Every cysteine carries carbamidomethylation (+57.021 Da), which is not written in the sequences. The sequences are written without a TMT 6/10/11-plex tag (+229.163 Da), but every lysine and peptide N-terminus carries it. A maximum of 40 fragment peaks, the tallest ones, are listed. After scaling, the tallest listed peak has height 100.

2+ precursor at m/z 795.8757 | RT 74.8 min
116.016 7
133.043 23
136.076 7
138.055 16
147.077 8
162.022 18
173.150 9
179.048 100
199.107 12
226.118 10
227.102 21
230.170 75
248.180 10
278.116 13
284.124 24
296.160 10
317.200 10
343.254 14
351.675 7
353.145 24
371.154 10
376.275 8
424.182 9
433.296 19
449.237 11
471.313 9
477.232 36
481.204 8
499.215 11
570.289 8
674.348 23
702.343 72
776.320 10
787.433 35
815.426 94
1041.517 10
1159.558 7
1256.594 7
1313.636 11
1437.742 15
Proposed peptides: {"SCPQLPEGSAGVC": "99%"}
Theoretical neutral mass: 1589.7381 Da
Precursor error: -0.8 ppm
Protein: WAP domain-containing protein (F6VSH5)
Location: 19-31
Species: Equus caballus
Observed mass: 1589.737 Da
Peptide ends: one end was not made by the enzyme
Order not fixed by the main ion series: P3-Q4, P6-E7, G8-A10
What each peak is: 133.04 -> C(cam) immonium | 179.05 -> y1 | 199.11 -> internal-PE-CO | 226.12 -> internal-PQ | 227.10 -> internal-PE | 230.17 -> whole tag | 278.12 -> y2 | 284.12 -> internal-PEG | 317.20 -> b1 | 371.15 -> internal-PEGS | 449.24 -> a2 | 477.23 -> b2 | 499.22 -> internal-PEGSAG | 674.35 -> a4 | 702.34 -> b4 | 776.32 -> y8 | 787.43 -> a5 | 815.43 -> b5 | 1041.52 -> b7 | 1256.59 -> b10 | 1313.64 -> b11

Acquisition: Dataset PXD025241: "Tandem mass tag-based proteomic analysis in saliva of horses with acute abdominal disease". Species sampled: Equus caballus. The sample: material: saliva; mixed conditions: acute abdominal disease and healthy horses with pooled internal standard. Proteolysis was carried out with trypsin. The mass spectrometer was Q Exactive Plus.